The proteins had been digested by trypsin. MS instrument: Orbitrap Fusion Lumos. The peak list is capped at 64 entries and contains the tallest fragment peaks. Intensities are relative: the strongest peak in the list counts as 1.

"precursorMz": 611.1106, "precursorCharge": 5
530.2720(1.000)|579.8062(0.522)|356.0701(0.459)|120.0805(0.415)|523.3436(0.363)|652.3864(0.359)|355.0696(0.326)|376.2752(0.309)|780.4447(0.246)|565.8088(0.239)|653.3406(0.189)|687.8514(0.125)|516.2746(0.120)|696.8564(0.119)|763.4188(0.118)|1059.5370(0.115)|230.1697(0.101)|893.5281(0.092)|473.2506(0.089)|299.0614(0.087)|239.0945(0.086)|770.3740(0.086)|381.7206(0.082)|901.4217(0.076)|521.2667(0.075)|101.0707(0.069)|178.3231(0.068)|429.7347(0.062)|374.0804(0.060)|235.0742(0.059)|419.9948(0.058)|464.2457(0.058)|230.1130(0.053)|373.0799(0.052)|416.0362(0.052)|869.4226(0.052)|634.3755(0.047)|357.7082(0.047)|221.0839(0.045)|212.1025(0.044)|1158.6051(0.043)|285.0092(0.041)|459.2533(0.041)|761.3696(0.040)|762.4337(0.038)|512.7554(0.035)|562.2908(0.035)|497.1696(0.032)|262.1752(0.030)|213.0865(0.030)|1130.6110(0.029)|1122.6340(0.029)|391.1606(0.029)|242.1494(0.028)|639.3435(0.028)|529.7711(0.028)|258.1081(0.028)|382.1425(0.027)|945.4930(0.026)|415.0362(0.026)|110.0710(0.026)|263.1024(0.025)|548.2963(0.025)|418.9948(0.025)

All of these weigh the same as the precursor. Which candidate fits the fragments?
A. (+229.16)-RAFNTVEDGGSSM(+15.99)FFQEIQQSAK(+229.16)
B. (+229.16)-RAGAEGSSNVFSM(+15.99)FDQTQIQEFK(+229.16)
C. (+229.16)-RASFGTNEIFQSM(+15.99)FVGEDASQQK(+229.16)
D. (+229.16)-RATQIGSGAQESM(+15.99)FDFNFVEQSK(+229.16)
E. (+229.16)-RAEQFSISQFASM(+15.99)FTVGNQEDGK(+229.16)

(+229.16)-RAGAEGSSNVFSM(+15.99)FDQTQIQEFK(+229.16), labeled B.

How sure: 99%
Peak identities: {"imm Q": 101.0707, "imm F": 120.0805, "int(QT-H2O)": 212.1025, "int(QT)": 230.1130, "cleaved tag": 230.1697, "int(SM(+15.99))": 235.0742, "int(QI)": 242.1494, "int(QE)": 258.1081, "y_2^2+": 262.1752, "int(FD)": 263.1024, "b_5^2+": 357.7082, "y_1": 376.2752, "y_4-H2O^2+": 381.7206, "int(FSM(+15.99))": 382.1425, "int(FDQ)": 391.1606, "b_7^2+": 429.7347, "b_8-H2O^2+": 464.2457, "b_8^2+": 473.2506, "int(SM(+15.99)FD)": 497.1696, "b_9-H2O^2+": 521.2667, "y_2": 523.3436, "b_9^2+": 530.2720, "b_10^2+": 579.8062, "y_3-H2O": 634.3755, "y_3": 652.3864, "b_11^2+": 653.3406, "b_12-H2O^2+": 687.8514, "b_12^2+": 696.8564, "b_13-H2O^2+": 761.3696, "y_4-H2O": 762.4337, "y_4-NH3": 763.4188, "b_13^2+": 770.3740, "y_4": 780.4447, "y_5": 893.5281, "b_15^2+": 901.4217, "b_8": 945.4930, "b_9": 1059.5370, "y_7": 1122.6340, "a_10": 1130.6110, "b_10": 1158.6051}